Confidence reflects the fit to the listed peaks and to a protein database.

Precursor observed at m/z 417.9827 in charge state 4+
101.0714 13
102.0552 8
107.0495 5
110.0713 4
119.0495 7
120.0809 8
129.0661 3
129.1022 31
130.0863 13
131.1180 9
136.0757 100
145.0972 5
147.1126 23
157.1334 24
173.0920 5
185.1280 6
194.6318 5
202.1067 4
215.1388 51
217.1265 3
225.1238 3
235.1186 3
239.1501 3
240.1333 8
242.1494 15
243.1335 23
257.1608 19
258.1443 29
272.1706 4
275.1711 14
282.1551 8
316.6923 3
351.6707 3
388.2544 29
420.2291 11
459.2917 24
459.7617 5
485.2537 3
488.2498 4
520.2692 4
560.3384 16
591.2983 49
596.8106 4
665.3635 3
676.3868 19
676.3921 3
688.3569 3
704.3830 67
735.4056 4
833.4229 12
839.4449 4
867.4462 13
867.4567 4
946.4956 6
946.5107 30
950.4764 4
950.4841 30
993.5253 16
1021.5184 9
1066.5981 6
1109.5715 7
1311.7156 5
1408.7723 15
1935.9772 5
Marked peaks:
- y1 +K, 147.1126
- y2 +Q, 275.1711
- y3 +L, 388.2544
- y3(2+), 194.6318
- y4 +A, 459.2917
- y5 +T, 560.3384
- y11(2+), 665.3635
- b2 +LE, 243.1335
- b6, 704.3830
- b7 +E, 833.4229
- b8 +L, 946.5107
- b9 +Y, 1109.5715
- y1-H2O, 129.1022
- y1-NH3, 130.0863
- y2-H2O, 257.1608
- y2-NH3, 258.1443
- y11-H2O, 1311.7156
- y12-H2O, 1408.7723
- b2-H2O, 225.1238
- b10-H2O(2+), 596.8106
- a2, 215.1388
- a6, 676.3868
- int TA-CO, 145.0972
- int AL-CO, 157.1334
- int TA, 173.0920
- int AL, 185.1280
- int PH, 235.1186
- int LQ, 242.1494
- int PHRAE, 591.2983
- Q immonium, 101.0714
- E immonium, 102.0552
- H immonium, 110.0713
- Y immonium, 136.0757
What it could be:
1. LEPHRAELYTALQK: 99%
Molecular formula: C75H121N21O22; Monoisotopic mass: 1667.8995 Da; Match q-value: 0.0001; Species: Danio rerio; Observed mass: 1667.902 Da; Order not fixed by the main ion series: L1-E2, H4-A6

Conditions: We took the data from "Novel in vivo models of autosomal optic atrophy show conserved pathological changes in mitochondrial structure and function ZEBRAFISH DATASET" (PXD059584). Taxon: Danio rerio. Sample details: material: larval heads. Digestion was done with trypsin. Acquisition instrument: Q Exactive. The software merged each recognised isotope cluster into one peak at charge 1.